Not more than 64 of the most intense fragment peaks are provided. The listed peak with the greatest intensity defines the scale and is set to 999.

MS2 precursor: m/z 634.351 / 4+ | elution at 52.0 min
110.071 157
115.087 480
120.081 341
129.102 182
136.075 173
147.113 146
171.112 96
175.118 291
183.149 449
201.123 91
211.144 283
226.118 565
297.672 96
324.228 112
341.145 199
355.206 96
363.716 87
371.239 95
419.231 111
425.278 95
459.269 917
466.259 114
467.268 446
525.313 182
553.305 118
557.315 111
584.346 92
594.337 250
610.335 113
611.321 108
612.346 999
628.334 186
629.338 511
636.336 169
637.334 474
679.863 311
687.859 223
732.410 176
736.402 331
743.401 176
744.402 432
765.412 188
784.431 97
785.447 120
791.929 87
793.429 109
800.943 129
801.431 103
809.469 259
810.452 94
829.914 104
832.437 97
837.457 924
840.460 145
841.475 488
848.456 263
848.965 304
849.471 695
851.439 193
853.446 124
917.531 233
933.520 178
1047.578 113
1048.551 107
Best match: RPGTLSPQPLLTPQDP[Oxidation]AALSFRR (possible); alternatively RPGTLSPQPLLTP[Oxidation]QDPAALSFRR (unlikely)
Too few site-determining ions to place the modification firmly.
Precursor neutral mass: 2533.375 Da
Ion assignments (first sequence): 120.08 [imm. F]; 175.12 [y1]; 183.15 [int PL-CO]; 201.12 [int LS]; 211.14 [int PL]; 226.12 [int PQ]; 297.67 [b6-H2O^2+]; 324.23 [int PLL]; 341.15 [int PQD]; 355.21 [b7^2+]; 419.23 [b8^2+]; 425.28 [int PLLT]; 467.27 [y8^2+]; 525.31 [b5]; 584.35 [a6]; 594.34 [b6-H2O]; 612.35 [b6]; 628.33 [y11-H2O^2+]; 637.33 [y11^2+]; 687.86 [y12^2+]; 732.41 [y6-NH3]; 744.40 [y13^2+]; 791.93 [y14-H2O^2+]; 793.43 [y22^3+]; 800.94 [y14^2+]; 801.43 [b15^2+]; 837.46 [b8]; 840.46 [y15-H2O^2+]; 848.97 [b16-H2O^2+]; 849.47 [y15^2+]; 933.52 [y8]; 1047.58 [b10]; 1048.55 [y9]

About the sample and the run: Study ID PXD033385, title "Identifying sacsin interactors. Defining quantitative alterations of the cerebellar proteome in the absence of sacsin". The study covers Homo sapiens and Mus musculus. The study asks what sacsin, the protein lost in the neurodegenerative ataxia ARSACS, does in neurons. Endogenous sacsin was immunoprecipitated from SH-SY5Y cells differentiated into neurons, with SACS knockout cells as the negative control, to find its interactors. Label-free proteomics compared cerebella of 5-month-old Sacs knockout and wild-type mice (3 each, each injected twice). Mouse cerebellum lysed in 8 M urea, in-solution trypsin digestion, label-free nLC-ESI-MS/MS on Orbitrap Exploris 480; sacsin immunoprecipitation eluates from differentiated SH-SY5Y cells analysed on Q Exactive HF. Recorded for this sample: strain: C57BL/6; material: cerebellum; genotype: Sacs knockout; extract: whole tissue lysate (8 M urea); method: Orbitrap Exploris 480. Digested with trypsin. Precursor fragmentation: HCD.